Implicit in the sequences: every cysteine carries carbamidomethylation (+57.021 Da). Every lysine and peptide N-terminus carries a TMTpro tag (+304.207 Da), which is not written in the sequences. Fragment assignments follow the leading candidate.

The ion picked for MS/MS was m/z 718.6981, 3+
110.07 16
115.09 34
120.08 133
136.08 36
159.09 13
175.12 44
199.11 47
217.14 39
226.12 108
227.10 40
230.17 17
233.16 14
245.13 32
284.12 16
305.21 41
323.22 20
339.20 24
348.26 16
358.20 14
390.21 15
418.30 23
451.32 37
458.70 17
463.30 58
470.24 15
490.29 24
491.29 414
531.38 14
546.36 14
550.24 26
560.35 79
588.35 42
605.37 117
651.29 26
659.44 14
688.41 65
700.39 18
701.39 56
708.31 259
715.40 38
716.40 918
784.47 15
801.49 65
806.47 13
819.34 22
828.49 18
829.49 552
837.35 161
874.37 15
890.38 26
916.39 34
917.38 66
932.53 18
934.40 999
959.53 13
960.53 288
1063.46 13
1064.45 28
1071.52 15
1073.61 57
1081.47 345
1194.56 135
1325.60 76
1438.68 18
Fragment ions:
| m/z | ion |
|---|---|
| 175.12 | y1 +R |
| 390.21 | y3 +TN |
| 550.24 | y4 +C |
| 651.29 | y5 +T |
| 708.31 | y6 +G |
| 837.35 | y7 +E |
| 934.40 | y8 +P |
| 1081.47 | y9 +F |
| 1194.56 | y10 +I |
| 1325.60 | y11 +M |
| 1438.68 | y12 +I |
| 491.29 | b1 +W |
| 588.35 | b2 +P |
| 716.40 | b3 +Q |
| 829.49 | b4 +I |
| 960.53 | b5 +M |
| 1073.61 | b6 +I |
| 819.34 | y7-H2O |
| 916.39 | y8-H2O |
| 917.38 | y8-NH3 |
| 458.70 | y8-H2O++ |
| 1063.46 | y9-H2O |
| 1064.45 | y9-NH3 |
| 463.30 | a1 |
| 560.35 | a2 |
| 688.41 | a3 |
| 801.49 | a4 |
| 932.53 | a5 |
| 199.11 | PE-CO internal |
| 217.14 | IM-CO internal |
| 226.12 | PQ internal |
| 227.10 | PE internal |
| 245.13 | IM internal |
| 284.12 | PEG internal |
| 339.20 | PQI internal |
| 470.24 | PQIM internal |
| 120.08 | imm(F) |
| 159.09 | imm(W) |
| 305.21 | cleaved tag |
Assignment: WPQIMIFPEGTCTNR - 99%
PTMs: only the fixed ones; Calculated monoisotopic mass: 2153.0723 Da; Intensity explained: 89%; Bonds covered: 13 of 14; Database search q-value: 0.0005; Protein: Lysophosphatidylcholine acyltransferase 1 (Lpcat1, Q1HAQ0); Location: 200-214; Neutral mass: 2153.072 Da

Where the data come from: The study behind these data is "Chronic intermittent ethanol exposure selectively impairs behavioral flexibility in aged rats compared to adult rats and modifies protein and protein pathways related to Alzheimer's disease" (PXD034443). Organism: Rattus norvegicus. Sample conditions: material: hippocampus; time: aged (70 weeks old at start); tmt mix: ethanol gavage and water gavage rats; fraction: 5. Protein digestion was performed with trypsin. The peptides were measured on Q Exactive HF.